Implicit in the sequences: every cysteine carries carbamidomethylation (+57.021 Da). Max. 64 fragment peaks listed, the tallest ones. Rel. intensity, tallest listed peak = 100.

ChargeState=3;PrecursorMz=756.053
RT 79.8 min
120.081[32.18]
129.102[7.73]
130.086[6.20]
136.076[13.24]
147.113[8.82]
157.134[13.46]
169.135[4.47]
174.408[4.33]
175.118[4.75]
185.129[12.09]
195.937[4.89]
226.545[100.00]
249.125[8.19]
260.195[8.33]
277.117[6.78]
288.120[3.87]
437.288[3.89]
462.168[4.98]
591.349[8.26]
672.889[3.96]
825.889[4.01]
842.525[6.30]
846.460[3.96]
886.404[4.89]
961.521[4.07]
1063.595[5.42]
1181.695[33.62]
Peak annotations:
- 147.113: y1 +K
- 260.195: y2 +I
- 842.525: y7
- 1181.695: y10 +PEL
- 591.349: y10^2+
- 672.889: y11^2+ +Y
- 185.129: b2 +AL
- 129.102: y1-H2O
- 130.086: y1-NH3
- 157.134: a2
- 249.125: internal FE-CO
- 277.117: internal FE
- 120.081: imm(F)
- 136.076: imm(Y)
First choice: ALFEDTGGMYPELITRPDIK (90%)
Formula: C102H160N24O32S; Calculated monoisotopic mass: 2265.1351 Da; Intensity explained: 52%; Backbone bonds with an ion: 6 of 19; Measured neutral mass: 2265.137 Da; Stretches of unproven order: A1-L2, F3-M9, P11-L13, I14-D18

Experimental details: Sample origin: Fomitopsis pinicola. The proteins underwent trypsin digestion. Data were collected on Orbitrap Exploris 480.